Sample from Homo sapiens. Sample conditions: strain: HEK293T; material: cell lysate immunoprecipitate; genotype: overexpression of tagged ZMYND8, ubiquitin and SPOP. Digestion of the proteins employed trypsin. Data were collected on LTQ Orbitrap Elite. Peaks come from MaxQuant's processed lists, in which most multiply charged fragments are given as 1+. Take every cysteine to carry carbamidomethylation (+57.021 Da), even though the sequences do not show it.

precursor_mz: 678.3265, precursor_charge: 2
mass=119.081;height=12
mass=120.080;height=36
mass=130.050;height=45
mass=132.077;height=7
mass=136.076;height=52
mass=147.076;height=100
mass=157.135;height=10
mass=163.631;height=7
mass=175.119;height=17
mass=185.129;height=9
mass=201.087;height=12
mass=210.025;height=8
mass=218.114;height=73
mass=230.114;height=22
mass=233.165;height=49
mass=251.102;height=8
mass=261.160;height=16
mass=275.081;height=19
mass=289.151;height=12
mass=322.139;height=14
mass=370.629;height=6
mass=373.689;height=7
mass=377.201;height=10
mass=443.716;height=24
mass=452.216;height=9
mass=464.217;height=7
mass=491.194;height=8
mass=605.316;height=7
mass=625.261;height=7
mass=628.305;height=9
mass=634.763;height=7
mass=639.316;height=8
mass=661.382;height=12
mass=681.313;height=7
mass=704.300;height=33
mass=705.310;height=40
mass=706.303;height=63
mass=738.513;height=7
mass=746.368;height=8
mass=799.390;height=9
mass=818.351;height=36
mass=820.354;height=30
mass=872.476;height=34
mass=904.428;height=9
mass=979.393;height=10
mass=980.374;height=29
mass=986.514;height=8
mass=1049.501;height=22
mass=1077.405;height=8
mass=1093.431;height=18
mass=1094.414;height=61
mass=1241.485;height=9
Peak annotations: 147.076 y1 +Q, 218.114 y2 +A, 289.151 y3 +A, 452.216 y4 +Y, 230.114 b2 +TQ, 746.368 b8, 130.050 y1-17, 201.087 y2-17, 799.390 b9-18, 322.139 internal ASY, 136.076 imm Y
Suggested sequence: TQSSASLAASYAAQ (prob. 99%)
Chemical formula: C56H90N16O23
Calculated monoisotopic mass: 1354.6365 Da
Matched intensity: 33%
Bond coverage: 6 of 13
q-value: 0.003
Protein match: RNA-binding protein 14 (RBM14, Q96PK6)
Species: Homo sapiens
Neutral mass: 1354.638 Da
Termini: one end was not made by the enzyme